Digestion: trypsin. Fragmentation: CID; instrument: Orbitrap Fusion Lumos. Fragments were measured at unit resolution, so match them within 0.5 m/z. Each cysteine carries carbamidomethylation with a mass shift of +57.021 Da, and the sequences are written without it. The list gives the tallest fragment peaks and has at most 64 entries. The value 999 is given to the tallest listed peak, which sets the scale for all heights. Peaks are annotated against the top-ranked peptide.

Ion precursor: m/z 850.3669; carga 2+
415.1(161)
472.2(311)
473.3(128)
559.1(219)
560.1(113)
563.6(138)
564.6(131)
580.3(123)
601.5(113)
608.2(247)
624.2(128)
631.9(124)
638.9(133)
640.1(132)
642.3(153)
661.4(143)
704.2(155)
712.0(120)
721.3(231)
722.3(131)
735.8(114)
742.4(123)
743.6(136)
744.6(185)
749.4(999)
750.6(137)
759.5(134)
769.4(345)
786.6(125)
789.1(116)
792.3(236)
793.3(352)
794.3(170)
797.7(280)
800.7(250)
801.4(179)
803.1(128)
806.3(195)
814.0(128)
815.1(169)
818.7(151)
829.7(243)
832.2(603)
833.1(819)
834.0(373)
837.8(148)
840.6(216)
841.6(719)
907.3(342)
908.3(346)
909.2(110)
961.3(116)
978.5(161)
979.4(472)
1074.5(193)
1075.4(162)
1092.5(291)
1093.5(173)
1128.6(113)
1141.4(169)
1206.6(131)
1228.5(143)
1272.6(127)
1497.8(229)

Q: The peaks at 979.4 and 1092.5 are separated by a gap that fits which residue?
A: The step is 113.1; leucine or isoleucine (L/I) has residue mass 113.1 and matches it.

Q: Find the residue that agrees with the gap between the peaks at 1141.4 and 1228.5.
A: That is a gap of 87.1, so it matches serine (S) (residue mass 87.0).

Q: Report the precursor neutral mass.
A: The expression (m/z − 1.00728) × 2 evaluates to 1698.719 Da.

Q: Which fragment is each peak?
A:
415.1: y4
472.2: y5
473.3: y5 iso1
559.1: y6
608.2: b6
704.2: y7-H2O or b7-NH3
721.3: b7
722.3: y7
769.4: b15++
792.3: b8
793.3: y8
794.3: y8 iso1
841.6: precursor-H2O++
907.3: b9
908.3: y9
909.2: y9 iso1
961.3: y10-H2O
978.5: b10
979.4: y10
1092.5: y11
1093.5: y11 iso1
1141.4: b11
1228.5: b12

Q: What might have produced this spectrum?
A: NGADHLLADAYSGHDGS (confidence 99%)

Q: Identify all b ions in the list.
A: b6, b7, b8, b9, b10, b11, b12 and b15.

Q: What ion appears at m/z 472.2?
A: Peak m/z 472.2 -> y5: the last 5 residues (GHDGS), charge 1+.